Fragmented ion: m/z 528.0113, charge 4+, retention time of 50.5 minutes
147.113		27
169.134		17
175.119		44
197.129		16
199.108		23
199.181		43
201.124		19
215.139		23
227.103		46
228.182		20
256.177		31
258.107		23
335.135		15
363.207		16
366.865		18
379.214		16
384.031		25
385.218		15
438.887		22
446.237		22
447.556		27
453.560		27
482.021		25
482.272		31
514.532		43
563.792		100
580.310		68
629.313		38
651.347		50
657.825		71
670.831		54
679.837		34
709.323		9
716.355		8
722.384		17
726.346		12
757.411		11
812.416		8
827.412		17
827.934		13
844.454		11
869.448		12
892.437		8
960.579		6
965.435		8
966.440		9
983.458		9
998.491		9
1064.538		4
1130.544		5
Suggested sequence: QEPGSNQEIKEFAAGYNVK
Confidence in the match: 90%
Other possibilities: none close
Modifications: none; Cleavages seen: 8 of 18; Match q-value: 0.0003; Order not fixed by the main ion series: Q1-E2, P3-I9, G15-V18
Assignments: 147.113 is y1, 258.107 is b2, 335.135 is int GYN, 563.792 is y10²⁺, 580.310 is y5, 651.347 is y6, 722.384 is y7, 869.448 is y8, 965.435 is b9-H2O, 966.440 is b9-H2O+i, 983.458 is b9, 998.491 is y9

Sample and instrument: The biological source of the sample is Mus musculus. Sample conditions: material: nuclear extract; extract: GFP-trap immunoprecipitate. The protein sample was treated with trypsin for digestion. MS2 spectra: HCD, acquired on Q Exactive HF-X.